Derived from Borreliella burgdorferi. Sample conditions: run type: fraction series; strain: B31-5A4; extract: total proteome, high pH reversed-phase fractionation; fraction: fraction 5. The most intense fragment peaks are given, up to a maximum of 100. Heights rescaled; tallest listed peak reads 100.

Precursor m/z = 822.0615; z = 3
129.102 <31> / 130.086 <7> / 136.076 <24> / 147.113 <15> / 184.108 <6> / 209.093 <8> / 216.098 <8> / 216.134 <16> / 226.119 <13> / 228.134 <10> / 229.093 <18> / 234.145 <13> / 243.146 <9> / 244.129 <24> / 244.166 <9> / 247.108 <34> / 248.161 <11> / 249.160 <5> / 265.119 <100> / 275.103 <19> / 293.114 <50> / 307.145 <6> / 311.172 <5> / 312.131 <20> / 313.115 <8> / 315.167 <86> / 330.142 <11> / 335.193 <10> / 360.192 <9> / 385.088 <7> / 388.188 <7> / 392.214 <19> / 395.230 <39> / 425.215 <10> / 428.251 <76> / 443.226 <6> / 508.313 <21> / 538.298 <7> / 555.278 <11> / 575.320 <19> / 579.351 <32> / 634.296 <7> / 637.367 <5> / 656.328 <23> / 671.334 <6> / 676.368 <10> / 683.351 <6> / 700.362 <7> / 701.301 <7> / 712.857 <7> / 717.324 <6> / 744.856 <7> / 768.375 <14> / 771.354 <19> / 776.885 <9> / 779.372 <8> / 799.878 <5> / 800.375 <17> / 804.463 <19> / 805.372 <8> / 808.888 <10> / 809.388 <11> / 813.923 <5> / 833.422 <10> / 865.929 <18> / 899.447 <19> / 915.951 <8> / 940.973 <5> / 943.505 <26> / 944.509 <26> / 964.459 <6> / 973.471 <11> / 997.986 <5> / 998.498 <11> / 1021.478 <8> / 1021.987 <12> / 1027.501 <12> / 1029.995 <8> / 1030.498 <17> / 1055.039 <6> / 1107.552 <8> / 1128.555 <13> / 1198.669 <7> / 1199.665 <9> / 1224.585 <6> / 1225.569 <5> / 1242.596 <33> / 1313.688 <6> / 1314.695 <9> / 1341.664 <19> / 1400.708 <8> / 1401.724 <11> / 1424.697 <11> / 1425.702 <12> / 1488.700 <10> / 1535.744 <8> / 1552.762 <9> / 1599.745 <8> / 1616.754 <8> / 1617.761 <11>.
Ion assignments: y1-H2O at 129.102; y1-NH3 at 130.086; Y immonium at 136.076; y1 at 147.113; y2-H2O at 216.134; y2 at 234.145; a2 at 265.119; b2-H2O at 275.103; b2 at 293.114; int NNT-H2O at 312.131; int VNT at 315.167; int NNT at 330.142; y3 at 335.193; b3-H2O at 388.188; y4 at 392.214; int INNT at 443.226; y5 at 555.278; y6 at 656.328; y12^2 at 671.334; y13-CH4SO^2 at 712.857; b6-H2O at 717.324; y13^2 at 744.856; y7 at 771.354; y14-CH4SO^2 at 776.885; y14-H2O^2 at 799.878; y14-NH3^2 at 800.375; y14^2 at 808.888; y14^2 13C at 809.388; y8 at 899.447; y16^2 at 915.951; y17-NH3^2 at 964.459; y18-CH4SO^2 at 997.986; y18-CH4SO^2 13C at 998.498; y18-NH3^2 at 1021.478; y18-NH3^2 13C at 1021.987; y9 at 1027.501; y18^2 at 1029.995; y18^2 13C at 1030.498; y10 at 1128.555; y11-H2O at 1224.585; y11-NH3 at 1225.569; y11 at 1242.596; y12 at 1341.664; y13-CH4SO at 1424.697; y13-CH4SO 13C at 1425.702; y13 at 1488.700; y14-CH4SO at 1552.762; y14-NH3 at 1599.745; y14 at 1616.754; y14 13C at 1617.761
Call: EYINNTIQM(ox)VNTQKDTYGTSK
P(correct): 99%
Precursor mass error: +1.6 ppm
Matched intensity: 55%